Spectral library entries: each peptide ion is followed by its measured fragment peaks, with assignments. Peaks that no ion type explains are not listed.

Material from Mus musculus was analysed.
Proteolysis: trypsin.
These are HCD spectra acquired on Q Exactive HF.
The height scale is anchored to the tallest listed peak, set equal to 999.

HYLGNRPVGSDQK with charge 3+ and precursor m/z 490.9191
(101.072, 75) = imm(Q); (110.072, 999) = imm(H); (129.102, 581) = y1-H2O; (130.086, 140) = y1-NH3; (136.076, 106) = imm(Y); (143.118, 320) = int. LG-CO; (147.113, 255) = y1; (171.114, 81) = int. LG
(257.161, 213) = y2-H2O; (258.144, 442) = y2-NH3; (273.135, 481) = a2; (275.172, 127) = y2; (301.129, 395) = b2; (371.195, 95) = b6++; (396.205, 121) = b3-H2O; (414.218, 80) = b3
(585.816, 203) = y11++; (598.798, 424) = b11++; (667.349, 254) = y12++
Conf.: 0.99